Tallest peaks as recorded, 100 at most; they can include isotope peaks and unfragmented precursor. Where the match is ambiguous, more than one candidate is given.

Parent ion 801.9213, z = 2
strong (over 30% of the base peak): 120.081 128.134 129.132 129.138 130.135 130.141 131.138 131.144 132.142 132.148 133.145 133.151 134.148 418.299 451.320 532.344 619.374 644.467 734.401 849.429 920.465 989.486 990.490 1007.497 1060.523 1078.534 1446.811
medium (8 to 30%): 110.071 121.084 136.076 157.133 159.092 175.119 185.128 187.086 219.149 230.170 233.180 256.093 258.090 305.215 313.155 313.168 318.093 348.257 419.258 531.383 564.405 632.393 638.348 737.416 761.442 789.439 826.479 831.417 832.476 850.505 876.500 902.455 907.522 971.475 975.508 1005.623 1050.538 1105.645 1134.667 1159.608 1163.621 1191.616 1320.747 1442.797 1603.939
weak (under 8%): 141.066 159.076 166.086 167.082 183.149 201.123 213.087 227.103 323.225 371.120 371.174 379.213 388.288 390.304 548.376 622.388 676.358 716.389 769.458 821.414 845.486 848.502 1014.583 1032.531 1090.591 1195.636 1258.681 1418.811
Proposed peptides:
- (+304.21)-NLSDDASALVFF (prob. 0.99)
PTMs: a TMTpro tag on the N-terminus
Error: +1.2 ppm
Share of listed intensity explained: 68%
Backbone bonds with an ion: 11 of 11
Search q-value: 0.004
Specificity: one end was not made by the enzyme
Marked peaks: 166.086 y1+, 313.155 y2+, 419.258 b1+, 532.344 b2+, 619.374 b3+, 734.401 b4+, 849.429 b5+, 920.465 b6+, 1007.497 b7+, 1078.534 b8+, 1191.616 b9+, 716.389 b4-H2O+, 831.417 b5-H2O+, 902.455 b6-H2O+, 989.486 b7-H2O+, 1060.523 b8-H2O+, 1050.538 a8+, 1163.621 a9+, 141.066 internal AS-H2O, 157.133 internal AL-CO, 159.076 internal AS, 185.128 internal AL, 201.123 internal LS, 318.093 internal SDD, 120.081 imm F, 305.215 intact tag, 128.134 tag reporter, 129.132 tag reporter, 129.138 tag reporter, 130.135 tag reporter, 130.141 tag reporter, 131.138 tag reporter, 131.144 tag reporter, 132.142 tag reporter, 132.148 tag reporter, 133.145 tag reporter, 133.151 tag reporter, 134.148 tag reporter, 121.084 imm F isotope, 990.490 b7-H2O+ isotope

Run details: Species: Rattus norvegicus. Sample conditions: material: hippocampus; time: aged (70 weeks old at start); tmt mix: ethanol gavage and water gavage rats; fraction: 24. Digestion was done with trypsin. The mass spectrometer used for acquisition was Q Exactive HF.